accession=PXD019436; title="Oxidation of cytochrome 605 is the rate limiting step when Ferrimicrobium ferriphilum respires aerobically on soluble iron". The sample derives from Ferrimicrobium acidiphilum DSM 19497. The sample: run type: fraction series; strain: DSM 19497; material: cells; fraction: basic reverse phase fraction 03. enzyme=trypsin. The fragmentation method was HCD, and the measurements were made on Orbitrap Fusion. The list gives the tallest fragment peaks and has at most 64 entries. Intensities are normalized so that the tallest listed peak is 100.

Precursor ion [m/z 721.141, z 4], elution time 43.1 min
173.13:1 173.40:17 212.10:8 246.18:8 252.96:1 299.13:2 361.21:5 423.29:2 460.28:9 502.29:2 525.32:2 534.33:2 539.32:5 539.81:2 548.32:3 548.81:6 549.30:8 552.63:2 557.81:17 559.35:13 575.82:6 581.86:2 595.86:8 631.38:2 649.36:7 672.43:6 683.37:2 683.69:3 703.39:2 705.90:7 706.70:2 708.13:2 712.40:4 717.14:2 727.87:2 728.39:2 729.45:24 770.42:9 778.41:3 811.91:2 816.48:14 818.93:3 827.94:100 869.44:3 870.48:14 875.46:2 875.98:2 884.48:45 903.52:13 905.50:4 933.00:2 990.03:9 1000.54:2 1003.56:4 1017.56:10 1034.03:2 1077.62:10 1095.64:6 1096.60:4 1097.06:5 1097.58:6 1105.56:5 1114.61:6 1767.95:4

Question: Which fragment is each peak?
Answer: 246.18 is y2 +VK, 361.21 is y3 +D, 460.28 is y4 +V, 559.35 is y5 +V, 672.43 is y6 +L, 729.45 is y7 +G, 816.48 is y8 +S, 903.52 is y9 +S, 1017.56 is y10 +N, 1114.61 is y11 +P, 557.81 is y11 2+, 502.29 is b9 2+, 575.82 is b10 2+ +F, 649.36 is b11 2+ +F, 705.90 is b12 2+ +L, 770.42 is b13 2+ +E, 827.94 is b14 2+ +D, 1767.95 is b15 +L, 884.48 is b15 2+, 933.00 is b16 2+ +P, 990.03 is b17 2+ +N, 1105.56 is b20 2+ +SSG, 1000.54 is y10-NH3, 1096.60 is y11-H2O, 548.81 is y11-H2O 2+, 549.30 is y11-NH3 2+, 727.87 is y14-NH3 2+, 818.93 is b14-H2O 2+, 1097.06 is b20-NH3 2+, 173.13 is a2, 212.10 is internal PN, 299.13 is internal PNS

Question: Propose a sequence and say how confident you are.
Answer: VTLGIRPEHFFLEDLPNSSGLVVDVK, 99%

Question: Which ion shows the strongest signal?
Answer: mz=827.94; ion=b14 2+; description=the first 14 residues (VTLGIRPEHFFLED), charge 2+

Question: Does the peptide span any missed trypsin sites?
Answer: There are none.

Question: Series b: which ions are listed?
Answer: b9, b10, b11, b12, b13, b14, b15, b16, b17 and b20.

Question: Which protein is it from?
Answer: Trehalose import ATP-binding protein SugC (sugC2, A0A0D8FRC8), residues 277 to 302.